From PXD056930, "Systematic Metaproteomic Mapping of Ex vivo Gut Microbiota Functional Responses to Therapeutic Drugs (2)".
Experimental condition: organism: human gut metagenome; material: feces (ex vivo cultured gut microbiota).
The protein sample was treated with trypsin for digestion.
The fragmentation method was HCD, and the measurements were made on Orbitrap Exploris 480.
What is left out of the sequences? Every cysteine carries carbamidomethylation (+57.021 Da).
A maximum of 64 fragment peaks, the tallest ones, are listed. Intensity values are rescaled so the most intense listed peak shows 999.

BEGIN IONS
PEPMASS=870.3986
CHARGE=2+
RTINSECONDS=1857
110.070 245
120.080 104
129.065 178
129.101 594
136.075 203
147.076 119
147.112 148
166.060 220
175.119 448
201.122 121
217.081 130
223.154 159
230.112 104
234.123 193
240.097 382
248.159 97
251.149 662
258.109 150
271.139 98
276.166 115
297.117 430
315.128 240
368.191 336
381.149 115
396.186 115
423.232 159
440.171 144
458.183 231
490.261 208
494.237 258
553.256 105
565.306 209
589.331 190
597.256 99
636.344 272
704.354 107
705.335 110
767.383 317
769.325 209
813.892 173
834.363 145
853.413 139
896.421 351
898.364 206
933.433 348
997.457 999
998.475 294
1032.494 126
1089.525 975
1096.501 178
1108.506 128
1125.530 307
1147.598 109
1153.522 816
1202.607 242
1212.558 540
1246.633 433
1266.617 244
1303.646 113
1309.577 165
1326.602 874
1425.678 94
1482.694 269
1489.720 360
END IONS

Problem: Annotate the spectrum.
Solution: 120.080 is immonium F; 175.119 is y1; 230.112 is a2; 240.097 is b2-H2O; 258.109 is b2; 271.139 is GVN internal; 276.166 is y2; 297.117 is b3-H2O; 315.128 is b3; 396.186 is b4-H2O; 423.232 is y3; 565.306 is y5; 597.256 is b6-H2O; 636.344 is y6; 767.383 is y7; 896.421 is y8; 1108.506 is y10-NH3; 1125.530 is y10; 1212.558 is y11; 1309.577 is y12-NH3; 1326.602 is y12; 1425.678 is y13; 1482.694 is y14

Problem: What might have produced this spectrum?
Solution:
  EQGVNSQTEMAAAFTR, 90%

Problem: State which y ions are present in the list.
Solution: y1, y2, y3, y5, y6, y7, y8, y10, y11, y12, y13 and y14.

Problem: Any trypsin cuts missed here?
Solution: Zero missed sites.

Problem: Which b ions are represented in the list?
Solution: b2 and b3.